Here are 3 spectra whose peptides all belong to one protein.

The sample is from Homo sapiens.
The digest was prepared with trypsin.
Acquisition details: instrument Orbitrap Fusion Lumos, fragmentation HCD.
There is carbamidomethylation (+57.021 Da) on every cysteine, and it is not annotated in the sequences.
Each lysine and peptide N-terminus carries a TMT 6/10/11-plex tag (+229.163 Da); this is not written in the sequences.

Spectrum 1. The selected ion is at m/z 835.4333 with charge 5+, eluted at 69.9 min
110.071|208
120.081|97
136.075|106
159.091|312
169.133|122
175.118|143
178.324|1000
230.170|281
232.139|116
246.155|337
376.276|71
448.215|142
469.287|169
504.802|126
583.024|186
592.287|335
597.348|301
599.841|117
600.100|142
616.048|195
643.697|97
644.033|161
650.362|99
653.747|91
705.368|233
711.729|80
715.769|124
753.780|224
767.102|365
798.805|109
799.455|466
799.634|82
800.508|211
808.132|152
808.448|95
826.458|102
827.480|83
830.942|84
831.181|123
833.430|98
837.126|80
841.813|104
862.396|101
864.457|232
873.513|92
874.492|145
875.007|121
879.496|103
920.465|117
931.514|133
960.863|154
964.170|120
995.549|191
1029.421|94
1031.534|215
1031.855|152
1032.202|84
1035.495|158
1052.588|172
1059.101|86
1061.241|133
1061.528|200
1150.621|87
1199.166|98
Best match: VLSGTIHAGQPVKVLGENYTLEDEEDSQICTVGR
Conf.: high, 99%
Alternative assignments: none
Annotated peaks:
175.12 → y(1) +R
232.14 → y(2) +G
592.29 → y(5) +CTV
705.37 → y(6) +I
833.43 → y(7) +Q
920.47 → y(8) +S
1035.50 → y(9) +D
800.51 → b(6)
469.29 → b(7)++ +H
504.80 → b(8)++ +A
597.35 → b(10)++ +GQ
583.02 → b(13)+++ +PVK
616.05 → b(14)+++ +V
653.75 → b(15)+++ +L
715.77 → b(17)+++ +GE
753.78 → b(18)+++ +N
808.13 → b(19)+++ +Y
841.81 → b(20)+++ +T
879.50 → b(21)+++ +L
960.86 → b(23)+++ +ED
110.07 → immonium H
136.08 → immonium Y
230.17 → cleaved tag

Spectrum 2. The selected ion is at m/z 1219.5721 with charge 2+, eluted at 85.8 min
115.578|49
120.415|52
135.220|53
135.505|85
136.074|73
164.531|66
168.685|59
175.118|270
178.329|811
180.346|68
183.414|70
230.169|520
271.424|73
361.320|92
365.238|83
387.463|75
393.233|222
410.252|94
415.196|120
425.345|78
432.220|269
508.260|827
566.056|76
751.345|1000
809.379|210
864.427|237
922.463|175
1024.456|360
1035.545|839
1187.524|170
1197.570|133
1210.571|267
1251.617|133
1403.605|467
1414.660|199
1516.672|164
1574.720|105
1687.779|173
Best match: YDQDLCYTDILFTEQER
Conf.: high, 99%
Alternative assignments: none
Annotated peaks:
175.12 → y(1) +R
432.22 → y(3) +QE
809.38 → y(6) +FTE
922.46 → y(7) +L
1035.55 → y(8) +I
1251.62 → y(10) +TD
1574.72 → y(12) +CY
1687.78 → y(13) +L
393.23 → b(1) +Y
508.26 → b(2) +D
751.35 → b(4) +QD
864.43 → b(5) +L
1024.46 → b(6) +C
1187.52 → b(7) +Y
1403.61 → b(9) +TD
1516.67 → b(10) +I
415.20 → y(3)-NH3
365.24 → a(1)
1210.57 → p-H2O++
136.07 → immonium Y
230.17 → cleaved tag

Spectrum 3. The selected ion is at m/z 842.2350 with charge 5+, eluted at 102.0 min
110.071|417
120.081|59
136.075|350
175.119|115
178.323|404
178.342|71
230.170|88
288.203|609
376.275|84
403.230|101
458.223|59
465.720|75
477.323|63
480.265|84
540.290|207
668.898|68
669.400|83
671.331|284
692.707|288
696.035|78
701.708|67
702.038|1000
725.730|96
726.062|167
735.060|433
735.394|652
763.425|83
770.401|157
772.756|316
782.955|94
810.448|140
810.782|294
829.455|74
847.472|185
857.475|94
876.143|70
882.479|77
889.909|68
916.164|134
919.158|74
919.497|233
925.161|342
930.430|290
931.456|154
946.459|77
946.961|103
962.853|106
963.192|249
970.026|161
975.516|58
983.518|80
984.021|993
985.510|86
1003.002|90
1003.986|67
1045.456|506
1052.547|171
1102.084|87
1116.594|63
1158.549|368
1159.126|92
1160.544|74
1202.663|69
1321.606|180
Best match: SYPSLTTKVEESGEHVILGTGELYLDCVMHDLR
Conf.: high, 99%
Alternative assignments: none
Annotated peaks:
175.12 → y(1) +R
288.20 → y(2) +L
403.23 → y(3) +D
540.29 → y(4) +H
671.33 → y(5) +M
770.40 → y(6) +V
930.43 → y(7) +C
465.72 → y(7)++
1045.46 → y(8) +D
1158.55 → y(9) +L
1321.61 → y(10) +Y
889.91 → y(15)++
946.46 → y(16)++ +L
1003.00 → y(17)++ +I
480.27 → b(2) +SY
668.90 → b(8)++
782.96 → b(10)++ +VE
847.47 → b(11)++ +E
919.50 → b(13)++ +SG
984.02 → b(14)++ +E
1052.55 → b(15)++ +H
702.04 → b(15)+++
1102.08 → b(16)++ +V
735.06 → b(16)+++
772.76 → b(17)+++ +I
810.45 → b(18)+++ +L
829.46 → b(19)+++ +G
925.16 → b(22)+++ +TGE
962.85 → b(23)+++ +L
882.48 → b(12)-NH3++
975.52 → b(14)-NH3++
110.07 → immonium H
136.08 → immonium Y
230.17 → cleaved tag
669.40 → b(8)++ isotope
735.39 → b(16)+++ isotope
810.78 → b(18)+++ isotope
946.96 → y(16)++ isotope
963.19 → b(23)+++ isotope

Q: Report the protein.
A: 116 kDa U5 small nuclear ribonucleoprotein component (EFTUD2, Q15029).

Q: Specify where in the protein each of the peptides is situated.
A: YDQDLCYTDILFTEQER (161-177), VLSGTIHAGQPVKVLGENYTLEDEEDSQICTVGR (496-529), SYPSLTTKVEESGEHVILGTGELYLDCVMHDLR (613-645).

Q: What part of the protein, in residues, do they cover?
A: 84 of 972 residues covered (9%).